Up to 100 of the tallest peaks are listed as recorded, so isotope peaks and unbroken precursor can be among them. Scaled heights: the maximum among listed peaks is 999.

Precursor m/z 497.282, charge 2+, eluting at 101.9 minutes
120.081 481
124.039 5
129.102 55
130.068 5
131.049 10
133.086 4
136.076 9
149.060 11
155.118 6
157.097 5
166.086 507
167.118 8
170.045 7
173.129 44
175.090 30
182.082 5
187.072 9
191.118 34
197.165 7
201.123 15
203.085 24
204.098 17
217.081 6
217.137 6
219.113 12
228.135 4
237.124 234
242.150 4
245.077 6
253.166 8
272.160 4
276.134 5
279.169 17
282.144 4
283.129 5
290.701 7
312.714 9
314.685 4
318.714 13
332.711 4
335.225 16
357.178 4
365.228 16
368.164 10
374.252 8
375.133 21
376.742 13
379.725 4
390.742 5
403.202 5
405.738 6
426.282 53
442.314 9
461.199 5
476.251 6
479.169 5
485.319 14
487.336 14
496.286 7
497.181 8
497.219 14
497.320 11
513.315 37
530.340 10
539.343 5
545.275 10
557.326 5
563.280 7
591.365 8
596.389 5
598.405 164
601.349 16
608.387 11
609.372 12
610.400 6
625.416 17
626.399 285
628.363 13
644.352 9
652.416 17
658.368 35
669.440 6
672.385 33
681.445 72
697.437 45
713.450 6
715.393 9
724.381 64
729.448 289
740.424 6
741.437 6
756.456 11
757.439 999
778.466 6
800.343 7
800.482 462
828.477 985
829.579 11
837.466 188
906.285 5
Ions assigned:
mz,ion
120.081,imm(F)
129.102,a2
157.097,b2
166.086,y1
173.129,internal SL-CO
175.090,internal MA-CO
201.123,internal SL
203.085,internal MA
219.113,y2-H2O
237.124,y2
368.164,y3
403.202,internal SLMA
405.738,b8-H2O^2
426.282,b4
485.319,a5
513.315,b5
598.405,a6
608.387,b6-H2O
609.372,b6-NH3
626.399,b6
724.381,y6
729.448,a7
757.439,b7
800.482,a8
828.477,b8
837.466,y7
Sequences that fit:
1. GVIRSLMAF, 99%
Calculated mass: 992.5477 Da | Matched intensity: 86% | Bond coverage: 7 of 8 | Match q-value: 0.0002 | From protein: Splicing factor 3B subunit 3 (SF3B3, Q15393) | Location: 60-68 | Residues whose order the peaks leave open: G1-V2

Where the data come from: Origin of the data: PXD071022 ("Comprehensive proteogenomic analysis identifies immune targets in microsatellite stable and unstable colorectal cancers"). This one is from Homo sapiens. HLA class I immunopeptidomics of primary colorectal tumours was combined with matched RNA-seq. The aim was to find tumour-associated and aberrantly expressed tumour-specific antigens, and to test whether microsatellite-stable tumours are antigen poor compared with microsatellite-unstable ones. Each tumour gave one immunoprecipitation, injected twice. Recorded for this sample: material: primary tumor tissue (large intestine); clinical group: colorectal adenocarcinoma; extract: HLA class I peptides (W6/32 immunoprecipitation). The peptides were measured without protease digestion. Data were collected on Orbitrap Ascend.